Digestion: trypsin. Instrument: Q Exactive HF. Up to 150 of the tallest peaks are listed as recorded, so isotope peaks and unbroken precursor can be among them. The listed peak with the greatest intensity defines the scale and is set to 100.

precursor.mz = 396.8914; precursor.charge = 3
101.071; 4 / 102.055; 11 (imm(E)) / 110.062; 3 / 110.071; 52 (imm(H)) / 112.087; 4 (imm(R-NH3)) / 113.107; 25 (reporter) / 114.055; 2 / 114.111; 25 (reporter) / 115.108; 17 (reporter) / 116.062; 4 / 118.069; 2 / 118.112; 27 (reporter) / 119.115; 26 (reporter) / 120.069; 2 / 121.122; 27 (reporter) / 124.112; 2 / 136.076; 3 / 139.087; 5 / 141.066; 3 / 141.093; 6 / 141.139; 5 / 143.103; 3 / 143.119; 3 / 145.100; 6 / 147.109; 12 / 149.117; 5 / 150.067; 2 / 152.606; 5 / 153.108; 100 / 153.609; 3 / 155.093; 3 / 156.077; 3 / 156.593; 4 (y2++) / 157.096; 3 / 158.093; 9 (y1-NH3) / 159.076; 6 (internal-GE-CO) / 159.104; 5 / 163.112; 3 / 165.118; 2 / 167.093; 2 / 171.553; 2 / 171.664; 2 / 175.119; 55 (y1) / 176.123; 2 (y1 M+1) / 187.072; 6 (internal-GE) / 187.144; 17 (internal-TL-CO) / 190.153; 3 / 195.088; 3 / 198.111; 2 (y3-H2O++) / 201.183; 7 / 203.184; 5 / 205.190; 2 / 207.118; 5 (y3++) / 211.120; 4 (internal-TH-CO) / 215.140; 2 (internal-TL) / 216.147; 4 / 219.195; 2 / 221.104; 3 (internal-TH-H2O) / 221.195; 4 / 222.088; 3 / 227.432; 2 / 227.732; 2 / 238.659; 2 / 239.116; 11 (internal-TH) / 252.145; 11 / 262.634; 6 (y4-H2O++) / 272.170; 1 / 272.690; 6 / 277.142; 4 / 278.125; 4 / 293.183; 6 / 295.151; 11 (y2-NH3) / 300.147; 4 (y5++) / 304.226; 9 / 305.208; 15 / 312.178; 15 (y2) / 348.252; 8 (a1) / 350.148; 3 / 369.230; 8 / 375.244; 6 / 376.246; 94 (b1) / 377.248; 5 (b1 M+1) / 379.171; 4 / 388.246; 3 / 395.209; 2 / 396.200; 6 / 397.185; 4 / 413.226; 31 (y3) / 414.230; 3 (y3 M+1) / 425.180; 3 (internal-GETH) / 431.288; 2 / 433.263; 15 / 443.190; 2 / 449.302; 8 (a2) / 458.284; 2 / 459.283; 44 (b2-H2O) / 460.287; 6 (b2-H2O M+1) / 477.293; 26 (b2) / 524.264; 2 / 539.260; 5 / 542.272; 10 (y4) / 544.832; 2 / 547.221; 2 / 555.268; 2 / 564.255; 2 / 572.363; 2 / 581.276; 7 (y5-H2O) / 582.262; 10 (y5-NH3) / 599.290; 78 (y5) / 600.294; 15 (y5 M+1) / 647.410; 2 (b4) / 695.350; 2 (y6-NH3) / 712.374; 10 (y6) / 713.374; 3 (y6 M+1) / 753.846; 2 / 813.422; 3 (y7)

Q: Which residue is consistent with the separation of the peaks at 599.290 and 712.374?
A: The separation is 113.084, consistent with leucine or isoleucine (L/I) at residue mass 113.084.

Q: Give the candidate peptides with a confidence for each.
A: (+304.21)-ATLGETHR (99%)

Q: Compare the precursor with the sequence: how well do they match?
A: Error -3.5 ppm vs. calculated m/z 396.8928.

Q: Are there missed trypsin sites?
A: No, none.